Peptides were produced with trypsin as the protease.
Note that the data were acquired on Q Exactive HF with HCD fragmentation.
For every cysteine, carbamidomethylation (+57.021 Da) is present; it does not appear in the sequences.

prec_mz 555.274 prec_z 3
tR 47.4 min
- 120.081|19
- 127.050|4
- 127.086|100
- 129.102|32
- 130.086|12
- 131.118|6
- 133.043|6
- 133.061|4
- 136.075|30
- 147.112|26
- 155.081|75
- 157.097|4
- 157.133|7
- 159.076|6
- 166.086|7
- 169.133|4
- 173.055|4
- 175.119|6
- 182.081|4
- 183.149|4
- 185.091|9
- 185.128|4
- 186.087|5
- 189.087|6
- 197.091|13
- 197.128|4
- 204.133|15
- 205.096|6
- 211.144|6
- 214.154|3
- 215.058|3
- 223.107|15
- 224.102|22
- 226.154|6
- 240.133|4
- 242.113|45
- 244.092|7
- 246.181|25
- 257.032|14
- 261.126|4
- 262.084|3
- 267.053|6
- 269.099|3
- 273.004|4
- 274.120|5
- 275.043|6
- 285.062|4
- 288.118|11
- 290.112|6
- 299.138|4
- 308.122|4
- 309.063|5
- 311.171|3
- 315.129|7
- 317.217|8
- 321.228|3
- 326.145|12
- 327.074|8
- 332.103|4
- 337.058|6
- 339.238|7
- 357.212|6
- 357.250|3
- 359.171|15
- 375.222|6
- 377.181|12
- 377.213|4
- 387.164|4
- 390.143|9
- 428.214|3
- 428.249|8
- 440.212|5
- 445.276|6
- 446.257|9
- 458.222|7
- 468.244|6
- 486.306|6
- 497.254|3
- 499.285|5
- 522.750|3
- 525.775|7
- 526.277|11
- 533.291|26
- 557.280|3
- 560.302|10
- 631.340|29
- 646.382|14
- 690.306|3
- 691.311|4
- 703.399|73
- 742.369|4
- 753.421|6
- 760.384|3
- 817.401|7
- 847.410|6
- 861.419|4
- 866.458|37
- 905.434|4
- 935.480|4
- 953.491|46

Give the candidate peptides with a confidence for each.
{"KPLFCGNSEADQLGK": 0.99}

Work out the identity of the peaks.
  129.102 y(1)-18
  631.340 y(6)
  147.112 y(1)
  120.081 immonium F
  204.133 y(2)
  130.086 y(1)-17
  560.302 y(5)
  428.249 y(4)-17
  317.217 y(3)
  817.401 b(7)
  339.238 b(3)
  133.043 immonium C(cam)
  445.276 y(4)
  226.154 b(2)
  847.410 y(8)
  486.306 b(4)
  742.369 y(7)-18
  760.384 y(7)
  321.228 b(3)-18
Likely co-fragmented peptide: GPSYGLSAEVK/2 at m/z 554.29, with b(2) 155.081, b(3) 242.113, y(2) 246.181, y(3) 375.222, y(4) 446.257, y(5) 533.291, y(7) 703.399, y(8) 866.458, y(9) 953.491